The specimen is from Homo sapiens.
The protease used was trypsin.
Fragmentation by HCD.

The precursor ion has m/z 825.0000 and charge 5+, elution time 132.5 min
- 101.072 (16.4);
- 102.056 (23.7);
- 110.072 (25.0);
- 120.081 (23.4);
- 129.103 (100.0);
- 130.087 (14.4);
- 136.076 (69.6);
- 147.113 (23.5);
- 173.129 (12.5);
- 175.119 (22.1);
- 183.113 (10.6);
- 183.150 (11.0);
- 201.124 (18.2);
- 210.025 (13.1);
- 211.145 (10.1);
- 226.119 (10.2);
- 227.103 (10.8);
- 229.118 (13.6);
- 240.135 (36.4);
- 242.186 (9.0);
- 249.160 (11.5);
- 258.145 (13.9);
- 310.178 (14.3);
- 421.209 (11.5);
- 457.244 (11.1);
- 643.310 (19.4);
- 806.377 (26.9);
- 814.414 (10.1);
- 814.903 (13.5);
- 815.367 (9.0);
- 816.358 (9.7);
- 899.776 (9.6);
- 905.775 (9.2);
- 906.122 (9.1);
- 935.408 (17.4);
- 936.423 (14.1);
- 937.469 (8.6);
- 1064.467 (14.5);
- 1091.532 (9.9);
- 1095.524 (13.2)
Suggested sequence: EKYIDQEELNKTKPIWTRNPDDITQEEYGEFYK selected as M+1
Match probability: 25%
Could also be: EKYIDQEELN(+0.98)KTKPIWTRNPDDITQEEYGEFYK [20%]; EKYIDQEELNKTKPIWTRN(+0.98)PDDITQEEYGEFYK [20%]; EKYIDQ(+0.98)EELNKTKPIWTRNPDDITQEEYGEFYK [15%]
Marked peaks under the best match:
- 101.072 (16.4) <immonium Q>;
- 102.056 (23.7) <a1>;
- 110.072 (25.0) <?>;
- 120.081 (23.4) <immonium F>;
- 129.103 (100.0) <y1-H2O>;
- 130.087 (14.4) <y1-NH3>;
- 136.076 (69.6) <immonium Y>;
- 147.113 (23.5) <y1>;
- 173.129 (12.5) <?>;
- 175.119 (22.1) <?>;
- 183.113 (10.6) <?>;
- 183.150 (11.0) <PI-CO internal>;
- 201.124 (18.2) <ID-CO internal>;
- 210.025 (13.1) <?>;
- 211.145 (10.1) <PI internal>;
- 226.119 (10.2) <?>;
- 227.103 (10.8) <?>;
- 229.118 (13.6) <ID internal>;
- 240.135 (36.4) <b2-H2O>;
- 242.186 (9.0) <?>;
- 249.160 (11.5) <?>;
- 258.145 (13.9) <b2>;
- 310.178 (14.3) <y2>;
- 421.209 (11.5) <b3>;
- 457.244 (11.1) <y3>;
- 643.310 (19.4) <y5>;
- 806.377 (26.9) <y6>;
- 814.414 (10.1) <?>;
- 814.903 (13.5) <?>;
- 815.367 (9.0) <?>;
- 816.358 (9.7) <?>;
- 899.776 (9.6) <?>;
- 905.775 (9.2) <?>;
- 906.122 (9.1) <?>;
- 935.408 (17.4) <y7>;
- 936.423 (14.1) <?>;
- 937.469 (8.6) <?>;
- 1064.467 (14.5) <y8>;
- 1091.532 (9.9) <?>;
- 1095.524 (13.2) <?>